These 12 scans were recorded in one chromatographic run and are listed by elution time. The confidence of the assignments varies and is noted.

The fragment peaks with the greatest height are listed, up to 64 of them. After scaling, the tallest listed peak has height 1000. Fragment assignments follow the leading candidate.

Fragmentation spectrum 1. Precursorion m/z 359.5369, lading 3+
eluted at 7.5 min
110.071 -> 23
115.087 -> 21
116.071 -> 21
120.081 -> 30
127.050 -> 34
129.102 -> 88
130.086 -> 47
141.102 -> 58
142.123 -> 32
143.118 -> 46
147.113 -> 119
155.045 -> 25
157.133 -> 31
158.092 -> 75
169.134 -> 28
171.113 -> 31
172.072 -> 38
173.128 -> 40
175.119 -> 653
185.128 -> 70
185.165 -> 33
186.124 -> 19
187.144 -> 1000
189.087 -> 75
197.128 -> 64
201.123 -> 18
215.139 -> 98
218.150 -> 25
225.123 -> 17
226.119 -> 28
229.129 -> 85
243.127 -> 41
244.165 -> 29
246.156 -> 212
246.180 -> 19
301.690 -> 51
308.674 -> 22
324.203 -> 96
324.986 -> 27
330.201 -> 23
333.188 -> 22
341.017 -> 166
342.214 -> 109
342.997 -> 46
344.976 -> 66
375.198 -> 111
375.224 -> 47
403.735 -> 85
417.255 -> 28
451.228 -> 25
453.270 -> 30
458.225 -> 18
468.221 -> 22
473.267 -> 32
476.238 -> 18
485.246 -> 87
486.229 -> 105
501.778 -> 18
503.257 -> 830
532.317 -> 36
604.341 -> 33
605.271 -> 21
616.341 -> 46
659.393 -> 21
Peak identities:
mz,ion
175.119,y1
417.255,y3
659.393,y4
330.201,y4(2+)
403.735,y5(2+)
453.270,y6(2+)
172.072,b2
158.092,y1-17
501.778,y7-17(2+)
155.045,b2-17
120.081,immonium F
Assignment: GNVFK[+114.0429]NKR
Chance of being right: 0.55
Other contenders: GNVFKNK[+114.0429]R (0.45)
Protein: Ribosomal protein L19 (A0A0F7SLK1)

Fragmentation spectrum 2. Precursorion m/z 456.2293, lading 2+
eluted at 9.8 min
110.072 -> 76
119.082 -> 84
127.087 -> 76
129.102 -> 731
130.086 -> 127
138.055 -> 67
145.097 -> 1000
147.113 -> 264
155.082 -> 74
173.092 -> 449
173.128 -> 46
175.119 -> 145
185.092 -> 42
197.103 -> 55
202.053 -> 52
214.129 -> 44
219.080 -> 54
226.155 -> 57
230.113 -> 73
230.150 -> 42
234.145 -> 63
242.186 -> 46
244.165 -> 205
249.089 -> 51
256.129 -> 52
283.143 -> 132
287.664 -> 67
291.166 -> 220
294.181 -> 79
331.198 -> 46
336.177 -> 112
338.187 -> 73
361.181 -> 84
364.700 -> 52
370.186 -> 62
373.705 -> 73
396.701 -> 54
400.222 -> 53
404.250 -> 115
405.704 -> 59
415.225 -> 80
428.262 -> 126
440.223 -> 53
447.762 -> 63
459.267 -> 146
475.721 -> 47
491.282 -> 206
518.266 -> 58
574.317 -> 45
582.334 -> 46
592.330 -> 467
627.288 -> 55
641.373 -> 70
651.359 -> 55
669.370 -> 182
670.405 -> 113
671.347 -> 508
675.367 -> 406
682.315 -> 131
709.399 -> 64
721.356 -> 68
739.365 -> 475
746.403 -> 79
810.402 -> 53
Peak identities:
mz,ion
147.113,y1
234.145,y2
291.166,y3
404.250,y4
491.282,y5
592.330,y6
739.365,y7
370.186,y7(2+)
810.402,y8
405.704,y8(2+)
173.092,b2
129.102,y1-18
130.086,y1-17
574.317,y6-18
287.664,y6-18(2+)
675.367,y7-64
721.356,y7-18
338.187,y7-64(2+)
361.181,y7-18(2+)
746.403,y8-64
373.705,y8-64(2+)
396.701,y8-18(2+)
155.082,b2-18
256.129,b3-64
145.097,a2
219.080,AM[+15.9949] internal
249.089,M[+15.9949]T internal
Assignment: TAM[+15.9949]TSLGSK
Chance of being right: 0.99
Other contenders: none close
Chemical formula: C36H66N10O15S; Monoisotopic mass: 910.4430 Da; Protein: T-complex protein 1 subunit epsilon (A0A0F7SH22); Order not fixed by the main ion series: none

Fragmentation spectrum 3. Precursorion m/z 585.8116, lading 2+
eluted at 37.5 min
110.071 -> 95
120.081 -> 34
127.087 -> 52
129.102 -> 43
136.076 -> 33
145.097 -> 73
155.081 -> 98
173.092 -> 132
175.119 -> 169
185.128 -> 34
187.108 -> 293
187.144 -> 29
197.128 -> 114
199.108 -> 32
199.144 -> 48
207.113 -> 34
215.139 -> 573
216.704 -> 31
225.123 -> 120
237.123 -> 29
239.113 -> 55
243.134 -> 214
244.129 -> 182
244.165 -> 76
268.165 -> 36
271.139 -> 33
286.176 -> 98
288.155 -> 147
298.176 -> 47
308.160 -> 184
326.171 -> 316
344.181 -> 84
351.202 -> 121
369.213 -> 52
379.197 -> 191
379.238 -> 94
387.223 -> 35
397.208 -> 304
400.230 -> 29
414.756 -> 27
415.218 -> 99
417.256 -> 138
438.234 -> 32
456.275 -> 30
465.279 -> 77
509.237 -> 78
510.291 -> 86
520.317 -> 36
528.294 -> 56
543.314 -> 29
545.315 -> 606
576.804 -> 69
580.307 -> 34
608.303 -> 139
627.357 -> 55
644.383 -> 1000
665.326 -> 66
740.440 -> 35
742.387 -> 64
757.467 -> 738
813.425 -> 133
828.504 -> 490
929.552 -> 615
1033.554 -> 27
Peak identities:
mz,ion
244.165,y2
543.314,y5
1033.554,y9
239.113,b2
129.102,y1-18
576.804,p-18(2+)
110.071,immonium H
120.081,immonium F
Assignment: HTLFEPTTPK
Chance of being right: 0.90
Other contenders: none close
Chemical formula: C54H83N13O16; Monoisotopic mass: 1169.6081 Da; Protein: Exosomal 3'-5' exoribonuclease complex, subunit Rrp46 (A0A0F7SIG8); Order not fixed by the main ion series: L3-E5, P6-T8, P9-K10

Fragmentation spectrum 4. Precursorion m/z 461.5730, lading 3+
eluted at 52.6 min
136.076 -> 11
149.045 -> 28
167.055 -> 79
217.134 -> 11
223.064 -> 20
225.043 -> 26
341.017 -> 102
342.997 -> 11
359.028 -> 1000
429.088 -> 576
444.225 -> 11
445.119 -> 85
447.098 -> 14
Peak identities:
mz,ion
136.076,immonium Y
Assignment: VDPSFVK[+114.0429]AYSR
Chance of being right: 0.60
Other contenders: none of these (0.40)

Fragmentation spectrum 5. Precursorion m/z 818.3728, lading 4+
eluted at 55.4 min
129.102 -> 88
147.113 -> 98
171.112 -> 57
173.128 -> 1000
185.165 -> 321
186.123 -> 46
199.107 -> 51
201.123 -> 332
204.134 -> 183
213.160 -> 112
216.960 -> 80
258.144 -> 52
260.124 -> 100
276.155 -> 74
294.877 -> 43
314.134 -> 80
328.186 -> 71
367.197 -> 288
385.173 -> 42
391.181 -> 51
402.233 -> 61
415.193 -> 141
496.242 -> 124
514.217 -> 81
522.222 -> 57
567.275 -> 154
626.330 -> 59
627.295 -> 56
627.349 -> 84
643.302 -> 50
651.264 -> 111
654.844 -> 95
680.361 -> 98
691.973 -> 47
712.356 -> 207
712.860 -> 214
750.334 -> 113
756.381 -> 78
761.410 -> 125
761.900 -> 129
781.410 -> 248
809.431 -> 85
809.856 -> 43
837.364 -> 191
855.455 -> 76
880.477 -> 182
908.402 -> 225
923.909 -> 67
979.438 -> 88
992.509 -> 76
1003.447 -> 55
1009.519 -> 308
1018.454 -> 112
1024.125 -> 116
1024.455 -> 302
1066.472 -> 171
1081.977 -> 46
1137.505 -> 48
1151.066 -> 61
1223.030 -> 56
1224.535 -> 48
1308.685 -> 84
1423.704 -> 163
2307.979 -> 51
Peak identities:
mz,ion
147.113,y1
276.155,y2
391.181,y3
522.222,y4
651.264,y5
750.334,y6
837.364,y7
908.402,y8
979.438,y9
1066.472,y10
1137.505,y11
1224.535,y12
1024.125,y29(3+)
201.123,b2
129.102,y1-18
258.144,y2-18
496.242,b5-18
567.275,b6-18
173.128,a2
260.124,TSA internal
314.134,PTD internal
385.173,PTDA internal
514.217,PTDAE internal
627.295,PTDAEL internal
1024.455,y29(3+) isotope
Assignment: TVPTDAELSASKEDKDEETSASAASVEMDEK
Chance of being right: 0.90
Other contenders: none close
Chemical formula: C132H216N34O60S; Monoisotopic mass: 3269.4617 Da; Protein: Translation initiation factor 4F, ribosome/mRNA-bridging subunit (EIF-4G) (A0A0F7SGR1); Order not fixed by the main ion series: T1-V2, P3-T19

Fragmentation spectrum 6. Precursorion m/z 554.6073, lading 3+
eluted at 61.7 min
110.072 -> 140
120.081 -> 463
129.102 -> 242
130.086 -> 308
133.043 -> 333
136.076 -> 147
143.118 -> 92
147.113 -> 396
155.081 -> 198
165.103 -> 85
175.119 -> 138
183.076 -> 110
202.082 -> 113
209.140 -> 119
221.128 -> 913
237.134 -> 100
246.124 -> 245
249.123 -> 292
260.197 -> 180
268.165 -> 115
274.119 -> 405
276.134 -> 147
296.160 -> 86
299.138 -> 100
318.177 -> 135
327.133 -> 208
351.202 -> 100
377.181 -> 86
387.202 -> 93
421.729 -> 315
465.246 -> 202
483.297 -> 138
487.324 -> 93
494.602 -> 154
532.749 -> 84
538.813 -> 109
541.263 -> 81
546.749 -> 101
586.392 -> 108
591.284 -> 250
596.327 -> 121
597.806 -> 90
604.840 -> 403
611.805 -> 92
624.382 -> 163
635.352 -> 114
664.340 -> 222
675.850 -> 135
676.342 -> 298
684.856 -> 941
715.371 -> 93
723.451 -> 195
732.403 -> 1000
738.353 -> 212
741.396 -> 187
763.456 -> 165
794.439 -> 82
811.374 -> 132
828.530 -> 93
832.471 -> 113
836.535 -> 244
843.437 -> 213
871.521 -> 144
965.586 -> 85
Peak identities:
mz,ion
175.119,y1
591.284,y5
738.353,y6
664.340,b6
811.374,b7
120.081,immonium F
136.076,immonium Y
Assignment: RGLSSYM[+15.9949]IFSQSNR
Chance of being right: 0.90
Other contenders: none close
Chemical formula: C70H112N22O23S; Monoisotopic mass: 1660.7991 Da; Protein: HMG box-containing protein (A0A0F7SYF4); Order not fixed by the main ion series: R1-Y6, S10-N13
Likely co-fragmented peptide: SWLVAHGVIK, 2+, precursor 555.33. Ions: y1 147.113, y2 260.197, b2 274.119, b3 387.202, y6 624.382, y7 723.451, y8 836.535

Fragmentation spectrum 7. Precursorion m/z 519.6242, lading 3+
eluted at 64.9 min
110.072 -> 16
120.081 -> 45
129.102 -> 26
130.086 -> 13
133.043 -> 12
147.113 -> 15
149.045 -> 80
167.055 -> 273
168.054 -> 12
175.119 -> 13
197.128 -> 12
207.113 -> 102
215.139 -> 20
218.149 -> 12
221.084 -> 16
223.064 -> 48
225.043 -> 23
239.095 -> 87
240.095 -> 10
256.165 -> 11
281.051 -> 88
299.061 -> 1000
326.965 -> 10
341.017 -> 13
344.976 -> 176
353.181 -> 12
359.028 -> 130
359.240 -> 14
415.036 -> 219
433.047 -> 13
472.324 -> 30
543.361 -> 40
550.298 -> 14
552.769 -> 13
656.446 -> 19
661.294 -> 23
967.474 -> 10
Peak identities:
mz,ion
175.119,y1
359.240,y3
472.324,y4
543.361,y5
656.446,y6
353.181,b3-18
215.139,a2
133.043,immonium C(cam)
Assignment: EIQC[+57.0215]K[+114.0429]QLALALR
Chance of being right: 0.90
Other contenders: none close
Chemical formula: C66H117N21O20S; Monoisotopic mass: 1555.8504 Da; Protein: 5-methyltetrahydropteroyltriglutamate--homocysteine S-methyltransferase (A0A0F7SQW7); Order not fixed by the main ion series: E1-Q6, A10-L11

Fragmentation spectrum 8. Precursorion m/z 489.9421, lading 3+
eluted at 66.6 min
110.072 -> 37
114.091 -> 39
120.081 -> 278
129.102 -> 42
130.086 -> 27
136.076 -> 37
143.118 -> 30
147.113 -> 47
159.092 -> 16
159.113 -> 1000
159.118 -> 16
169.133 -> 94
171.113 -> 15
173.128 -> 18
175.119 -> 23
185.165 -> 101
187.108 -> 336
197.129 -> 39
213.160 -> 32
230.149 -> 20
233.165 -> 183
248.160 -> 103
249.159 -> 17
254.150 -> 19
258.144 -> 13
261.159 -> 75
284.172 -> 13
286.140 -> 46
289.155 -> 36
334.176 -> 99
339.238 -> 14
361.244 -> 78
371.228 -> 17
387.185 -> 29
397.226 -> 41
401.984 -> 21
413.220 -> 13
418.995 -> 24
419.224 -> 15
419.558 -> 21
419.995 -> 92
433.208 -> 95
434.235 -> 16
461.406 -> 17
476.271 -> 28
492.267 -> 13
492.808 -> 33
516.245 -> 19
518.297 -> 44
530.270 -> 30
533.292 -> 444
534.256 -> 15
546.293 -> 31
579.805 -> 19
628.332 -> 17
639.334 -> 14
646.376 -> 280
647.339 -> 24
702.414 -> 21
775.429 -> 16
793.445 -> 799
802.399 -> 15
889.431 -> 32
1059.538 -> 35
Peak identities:
mz,ion
147.113,y1
284.172,y2
492.267,y4
639.334,y5
802.399,y6
889.431,y7
1059.538,y9
530.270,y9(2+)
579.805,y10(2+)
628.332,y11(2+)
419.224,y11(3+)
213.160,b2
129.102,y1-18
130.086,y1-17
185.165,a2
110.072,immonium H
120.081,immonium F
136.076,immonium Y
419.558,y11(3+) isotope
Assignment: IVPVGLSYFHAHK
Chance of being right: 0.90
Other contenders: none close
Chemical formula: C71H106N18O16; Monoisotopic mass: 1466.8034 Da; Protein: Glycerol-3-phosphate o-acyltransferase (A0A0F7SPP9); Order not fixed by the main ion series: I1-V2, G5-L6, H10-A11
Likely co-fragmented peptide: SVFLGDITK, 2+, precursor 490.28. Ions: b2 187.108, y2 248.160, b3 334.176, y3 361.244, y4 476.271, y5 533.292, y6 646.376, y7 793.445

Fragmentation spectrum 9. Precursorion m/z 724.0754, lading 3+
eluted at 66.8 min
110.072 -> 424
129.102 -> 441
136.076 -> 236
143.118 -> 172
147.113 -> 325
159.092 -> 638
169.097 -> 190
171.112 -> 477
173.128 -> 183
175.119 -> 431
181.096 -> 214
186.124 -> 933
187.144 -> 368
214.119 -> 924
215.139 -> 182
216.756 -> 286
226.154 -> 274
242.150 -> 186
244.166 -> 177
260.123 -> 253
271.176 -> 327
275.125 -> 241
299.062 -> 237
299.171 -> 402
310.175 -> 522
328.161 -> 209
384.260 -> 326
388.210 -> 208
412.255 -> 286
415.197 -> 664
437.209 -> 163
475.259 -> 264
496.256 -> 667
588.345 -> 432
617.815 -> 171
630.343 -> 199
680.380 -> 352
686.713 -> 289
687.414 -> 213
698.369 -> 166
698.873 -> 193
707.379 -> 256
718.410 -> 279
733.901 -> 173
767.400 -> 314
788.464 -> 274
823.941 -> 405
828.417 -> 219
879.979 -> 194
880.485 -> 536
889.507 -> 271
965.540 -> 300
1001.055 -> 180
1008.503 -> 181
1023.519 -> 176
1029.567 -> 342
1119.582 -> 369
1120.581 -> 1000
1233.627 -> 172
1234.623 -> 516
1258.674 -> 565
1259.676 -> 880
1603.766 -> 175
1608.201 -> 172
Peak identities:
mz,ion
175.119,y1
475.259,y4
588.345,y5
687.414,y6
788.464,y7
889.507,y8
1258.674,y12
698.369,y13(2+)
879.979,y16(2+)
171.112,b2
242.150,b3
299.171,b4
412.255,b5
143.118,a2
271.176,a4
384.260,a5
388.210,LHH internal
110.072,immonium H
698.873,y13(2+) isotope
Assignment: LGAGLILHHPSGQTTVLSNVR
Chance of being right: 0.99
Other contenders: none close
Chemical formula: C95H160N30O28; Monoisotopic mass: 2169.2018 Da; Protein: N(6)-L-threonylcarbamoyladenine synthase (A0A0F7SW40); Order not fixed by the main ion series: L1-G2, I6-H8, P10-Q13, S18-V20

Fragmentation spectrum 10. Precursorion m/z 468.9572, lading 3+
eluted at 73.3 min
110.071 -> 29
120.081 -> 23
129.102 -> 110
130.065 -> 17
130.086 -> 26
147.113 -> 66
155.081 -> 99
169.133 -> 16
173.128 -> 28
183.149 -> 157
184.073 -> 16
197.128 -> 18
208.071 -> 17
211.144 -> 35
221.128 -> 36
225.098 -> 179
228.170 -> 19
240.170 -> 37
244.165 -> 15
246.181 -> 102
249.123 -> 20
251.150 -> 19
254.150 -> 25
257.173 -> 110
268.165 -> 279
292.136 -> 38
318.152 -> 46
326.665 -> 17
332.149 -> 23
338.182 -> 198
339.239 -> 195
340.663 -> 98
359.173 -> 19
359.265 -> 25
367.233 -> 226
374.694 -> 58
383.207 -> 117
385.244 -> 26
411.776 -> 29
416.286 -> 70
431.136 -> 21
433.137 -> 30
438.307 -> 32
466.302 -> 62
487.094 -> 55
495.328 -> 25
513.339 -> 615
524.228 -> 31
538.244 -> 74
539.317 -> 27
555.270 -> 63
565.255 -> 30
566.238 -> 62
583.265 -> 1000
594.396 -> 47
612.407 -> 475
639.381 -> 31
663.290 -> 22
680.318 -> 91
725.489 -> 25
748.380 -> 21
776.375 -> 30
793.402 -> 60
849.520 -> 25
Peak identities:
mz,ion
147.113,y1
639.381,y5
849.520,y7
129.102,y1-18
130.086,y1-17
539.317,b5-17
110.071,immonium H
Assignment: KITVNPLHLLEK
Chance of being right: 0.65
Other contenders: none of these (0.35)

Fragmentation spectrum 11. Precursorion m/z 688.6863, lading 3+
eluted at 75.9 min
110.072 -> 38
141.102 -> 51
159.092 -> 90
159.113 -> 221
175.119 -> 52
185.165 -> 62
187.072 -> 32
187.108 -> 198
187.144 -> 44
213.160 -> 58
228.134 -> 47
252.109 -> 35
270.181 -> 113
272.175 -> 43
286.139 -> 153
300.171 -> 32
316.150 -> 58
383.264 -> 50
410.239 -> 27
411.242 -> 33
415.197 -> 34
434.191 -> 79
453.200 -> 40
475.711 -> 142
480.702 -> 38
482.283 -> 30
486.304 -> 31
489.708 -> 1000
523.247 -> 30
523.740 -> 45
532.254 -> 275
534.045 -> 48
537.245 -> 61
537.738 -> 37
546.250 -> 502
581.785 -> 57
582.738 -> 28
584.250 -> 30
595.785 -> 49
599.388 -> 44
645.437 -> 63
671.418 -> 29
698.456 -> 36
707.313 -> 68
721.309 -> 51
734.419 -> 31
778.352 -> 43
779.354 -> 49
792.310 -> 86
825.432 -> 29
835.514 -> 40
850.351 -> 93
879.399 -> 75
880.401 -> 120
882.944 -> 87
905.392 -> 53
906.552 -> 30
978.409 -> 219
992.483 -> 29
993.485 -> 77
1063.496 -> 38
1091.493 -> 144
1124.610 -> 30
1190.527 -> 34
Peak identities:
mz,ion
175.119,y1
482.283,y4
825.432,y14(2+)
882.944,y15(2+)
300.171,b2
415.197,b3
272.175,a2
110.072,immonium H
159.092,immonium W
Assignment: LWDLQTSHC[+57.0215]IQTVVAHR
Chance of being right: 0.90
Other contenders: none close
Chemical formula: C90H142N28O26S; Monoisotopic mass: 2063.0371 Da; Protein: WD40-repeat-containing subunit of the 18S rRNA processing complex (A0A0F7SQI5); Order not fixed by the main ion series: L1-W2, L4-V13, V14-H16
Likely co-fragmented peptide: GVLLLTAGTDC[+57.0215]VR, 2+, precursor 687.87. Ions: b3 270.181, b4 383.264, y6 707.313, y7 778.352, y8 879.399, y9 992.483

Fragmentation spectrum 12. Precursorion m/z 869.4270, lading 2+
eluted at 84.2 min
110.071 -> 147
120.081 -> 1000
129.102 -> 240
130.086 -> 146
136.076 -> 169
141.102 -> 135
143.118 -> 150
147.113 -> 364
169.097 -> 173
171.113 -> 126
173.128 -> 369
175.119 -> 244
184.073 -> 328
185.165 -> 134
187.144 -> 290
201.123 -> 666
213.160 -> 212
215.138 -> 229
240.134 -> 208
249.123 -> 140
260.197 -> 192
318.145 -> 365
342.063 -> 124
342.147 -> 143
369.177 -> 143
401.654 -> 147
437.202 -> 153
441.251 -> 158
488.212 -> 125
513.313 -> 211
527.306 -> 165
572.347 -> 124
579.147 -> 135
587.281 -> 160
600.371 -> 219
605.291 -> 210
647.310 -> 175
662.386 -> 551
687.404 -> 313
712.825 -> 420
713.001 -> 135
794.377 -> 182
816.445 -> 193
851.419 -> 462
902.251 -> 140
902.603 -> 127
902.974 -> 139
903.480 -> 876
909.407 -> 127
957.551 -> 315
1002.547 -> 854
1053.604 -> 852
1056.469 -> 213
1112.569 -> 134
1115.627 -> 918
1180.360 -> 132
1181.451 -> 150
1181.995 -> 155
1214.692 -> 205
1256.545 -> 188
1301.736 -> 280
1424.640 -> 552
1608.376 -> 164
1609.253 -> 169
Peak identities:
mz,ion
175.119,y1
647.310,y6
794.377,y7
909.407,y8
1056.469,y9
1256.545,y11
1424.640,y13
712.825,y13(2+)
201.123,b2
173.128,a2
240.134,PAA internal
369.177,PAAE internal
120.081,immonium F
Assignment: TVIPAAEFDFAESNAR
Chance of being right: 0.99
Other contenders: none close
Chemical formula: C77H116N20O26; Monoisotopic mass: 1736.8370 Da; Protein: Uncharacterized mRNA-associated protein RAP55 (A0A0F7SN46); Order not fixed by the main ion series: T1-V2, P4-A5, A6-E7, A11-A15

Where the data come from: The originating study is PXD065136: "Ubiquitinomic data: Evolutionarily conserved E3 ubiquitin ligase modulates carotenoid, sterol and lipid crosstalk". Source organism: Phaffia rhodozyma. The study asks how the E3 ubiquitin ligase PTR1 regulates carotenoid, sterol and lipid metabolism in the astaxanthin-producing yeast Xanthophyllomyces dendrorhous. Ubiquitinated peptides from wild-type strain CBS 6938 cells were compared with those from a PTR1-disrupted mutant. Conditions of this sample: strain: CBS 6938; material: cells; time: 12 h culture; extract: K-ε-GG ubiquitin remnant peptide enrichment. The sample was digested using trypsin. Instrument: Q Exactive HF-X, HCD.